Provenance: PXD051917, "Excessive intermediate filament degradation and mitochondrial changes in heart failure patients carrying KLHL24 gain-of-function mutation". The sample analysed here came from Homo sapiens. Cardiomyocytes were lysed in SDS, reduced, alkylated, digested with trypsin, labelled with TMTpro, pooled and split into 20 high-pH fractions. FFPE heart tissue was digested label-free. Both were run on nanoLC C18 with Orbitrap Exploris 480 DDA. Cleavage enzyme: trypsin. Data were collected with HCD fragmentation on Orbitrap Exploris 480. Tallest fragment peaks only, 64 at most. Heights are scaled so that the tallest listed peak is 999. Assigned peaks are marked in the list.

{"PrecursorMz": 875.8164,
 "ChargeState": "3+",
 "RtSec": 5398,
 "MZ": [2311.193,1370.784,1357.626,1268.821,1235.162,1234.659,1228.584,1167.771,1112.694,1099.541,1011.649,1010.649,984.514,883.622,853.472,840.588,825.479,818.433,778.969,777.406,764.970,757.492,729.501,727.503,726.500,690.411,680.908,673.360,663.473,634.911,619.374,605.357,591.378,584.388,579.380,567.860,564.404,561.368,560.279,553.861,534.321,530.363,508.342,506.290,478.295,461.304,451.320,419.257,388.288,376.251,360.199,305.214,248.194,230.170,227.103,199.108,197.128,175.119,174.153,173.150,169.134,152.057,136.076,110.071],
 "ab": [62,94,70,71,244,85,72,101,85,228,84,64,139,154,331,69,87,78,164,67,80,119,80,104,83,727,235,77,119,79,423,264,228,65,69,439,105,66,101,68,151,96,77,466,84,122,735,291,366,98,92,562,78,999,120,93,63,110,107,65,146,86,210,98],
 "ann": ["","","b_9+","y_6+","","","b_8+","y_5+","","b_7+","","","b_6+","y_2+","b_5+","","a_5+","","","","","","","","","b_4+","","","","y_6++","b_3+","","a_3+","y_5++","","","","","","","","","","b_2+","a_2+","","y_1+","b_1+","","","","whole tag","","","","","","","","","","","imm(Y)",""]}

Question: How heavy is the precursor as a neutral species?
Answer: 2624.427 Da, from (m/z − 1.00728) × 3.

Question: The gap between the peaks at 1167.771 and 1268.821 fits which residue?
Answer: The spacing comes out at 101.050. That corresponds to threonine (T), residue mass 101.048.

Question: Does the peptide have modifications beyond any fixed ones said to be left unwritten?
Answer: Yes. Reportable: a TMTpro tag on the N-terminus, a TMTpro tag on K14 and a TMTpro tag on K15.

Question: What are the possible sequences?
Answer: [+304.2071]-NSIAYMDEETGNLK[+304.2071]K[+304.2071], 0.99

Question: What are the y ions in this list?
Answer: y1, y2, y5 and y6.

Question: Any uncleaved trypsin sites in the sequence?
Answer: After K14; 1 in total.